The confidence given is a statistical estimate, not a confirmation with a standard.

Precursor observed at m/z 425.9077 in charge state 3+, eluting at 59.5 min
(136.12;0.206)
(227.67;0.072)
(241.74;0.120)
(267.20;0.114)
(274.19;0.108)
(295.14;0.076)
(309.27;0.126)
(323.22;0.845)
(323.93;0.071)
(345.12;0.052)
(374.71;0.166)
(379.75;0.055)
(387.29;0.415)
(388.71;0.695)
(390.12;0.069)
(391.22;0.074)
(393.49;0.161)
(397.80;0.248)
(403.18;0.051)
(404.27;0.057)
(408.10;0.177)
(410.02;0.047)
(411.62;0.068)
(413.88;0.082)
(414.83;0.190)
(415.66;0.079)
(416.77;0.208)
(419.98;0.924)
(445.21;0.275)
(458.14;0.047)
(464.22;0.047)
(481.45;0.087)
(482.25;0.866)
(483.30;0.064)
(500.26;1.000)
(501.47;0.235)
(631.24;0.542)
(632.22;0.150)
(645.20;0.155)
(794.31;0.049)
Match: (+229.16)-DHYMLIVR, probability 99%
Modified residues: a TMT 6/10/11-plex tag on the N-terminus
Precursor mass error: +0.4 ppm
Bonds covered: 6 of 7
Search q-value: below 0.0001
Protein match: Protocadherin Fat 3 (Fat3, Q8BNA6)
Taxon: Mus musculus
Observed mass: 1274.701 Da
Ions assigned: y2 +VR = 274.19; y3 +I = 387.29; y4 +L = 500.26; y5 +M = 631.24; y6 +Y = 794.31; y6^2 = 397.80; b1 +(+229.16)-D = 345.12; b2 +H = 482.25; b2^2 = 241.74; b3 +Y = 645.20; b3^2 = 323.22; b4^2 +M = 388.71; b5^2 +L = 445.21; b2-H2O = 464.22; b4-H2O^2 = 379.75; precursor-H2O^3 = 419.98; Y immonium = 136.12; y5 13C = 632.22

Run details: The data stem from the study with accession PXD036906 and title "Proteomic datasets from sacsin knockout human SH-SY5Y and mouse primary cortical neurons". Species of origin: Mus musculus. Digestion: trypsin. Tandem mass spectra were obtained by CID. Expect fragment mass errors of up to 0.5 m/z.